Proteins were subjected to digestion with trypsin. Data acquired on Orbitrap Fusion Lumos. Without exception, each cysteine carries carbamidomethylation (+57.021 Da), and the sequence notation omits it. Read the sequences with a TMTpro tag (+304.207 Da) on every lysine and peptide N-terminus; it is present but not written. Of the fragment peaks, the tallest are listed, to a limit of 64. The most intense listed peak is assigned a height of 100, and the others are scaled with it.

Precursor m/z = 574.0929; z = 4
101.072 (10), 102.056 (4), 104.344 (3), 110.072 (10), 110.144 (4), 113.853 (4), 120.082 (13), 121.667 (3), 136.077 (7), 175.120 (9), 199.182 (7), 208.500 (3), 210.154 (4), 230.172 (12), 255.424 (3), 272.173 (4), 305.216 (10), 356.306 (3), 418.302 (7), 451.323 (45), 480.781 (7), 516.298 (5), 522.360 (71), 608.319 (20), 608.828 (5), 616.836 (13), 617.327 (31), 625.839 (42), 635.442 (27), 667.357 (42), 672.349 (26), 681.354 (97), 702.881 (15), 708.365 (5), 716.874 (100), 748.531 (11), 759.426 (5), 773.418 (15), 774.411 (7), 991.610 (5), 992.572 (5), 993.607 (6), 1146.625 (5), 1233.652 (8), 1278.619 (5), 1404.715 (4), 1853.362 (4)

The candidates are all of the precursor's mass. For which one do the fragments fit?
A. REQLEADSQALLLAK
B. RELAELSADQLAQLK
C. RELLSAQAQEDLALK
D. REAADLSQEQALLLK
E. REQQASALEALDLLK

Best fit: A
Counting the matched b and y ions gives 12 for A, 1 for B, 4 for C, 3 for D and 1 for E.

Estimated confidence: firm, 99%
Annotated peaks: 101.07 -> imm(Q) | 102.06 -> imm(E) | 305.22 -> whole tag | 451.32 -> y1 | 480.78 -> b5++ | 516.30 -> b6++ | 522.36 -> y2 | 608.32 -> b8-H2O++ | 617.33 -> b8++ | 635.44 -> y3 | 672.35 -> b9-H2O++ | 681.35 -> b9++ | 708.37 -> b10-NH3++ | 716.87 -> b10++ | 748.53 -> y4 | 773.42 -> b11++ | 1146.63 -> b7 | 1233.65 -> b8